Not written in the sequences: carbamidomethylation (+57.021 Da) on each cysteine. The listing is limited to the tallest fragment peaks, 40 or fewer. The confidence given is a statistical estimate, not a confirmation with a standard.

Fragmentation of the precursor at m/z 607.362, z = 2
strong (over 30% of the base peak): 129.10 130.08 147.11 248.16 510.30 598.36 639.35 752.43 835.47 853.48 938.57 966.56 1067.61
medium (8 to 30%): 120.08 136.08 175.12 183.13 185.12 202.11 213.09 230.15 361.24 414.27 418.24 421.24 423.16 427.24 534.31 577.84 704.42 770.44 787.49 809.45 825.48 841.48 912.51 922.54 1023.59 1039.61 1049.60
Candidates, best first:
1. (+26.02)-RVLDELTLTK | 75%
What each peak is:
m/z 147.11: y1
m/z 230.15: y2-H2O
m/z 248.16: y2
m/z 361.24: y3
m/z 418.24: b7-H2O^2
m/z 427.24: b7^2
m/z 510.30: b4
m/z 534.31: b9^2
m/z 598.36: precursor-H2O^2
m/z 639.35: b5
m/z 704.42: y6
m/z 752.43: b6
m/z 835.47: b7-H2O
m/z 853.48: b7
m/z 938.57: a8
m/z 966.56: b8
m/z 1039.61: a9
m/z 1049.60: b9-H2O
m/z 1067.61: b9

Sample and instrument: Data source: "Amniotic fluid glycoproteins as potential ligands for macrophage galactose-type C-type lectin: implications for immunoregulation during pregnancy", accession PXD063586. Sampled organism(s): Homo sapiens. Experimental condition: material: amniotic fluid. Digestion was done with trypsin. Measurements were performed with Orbitrap Exploris 480 as the instrument.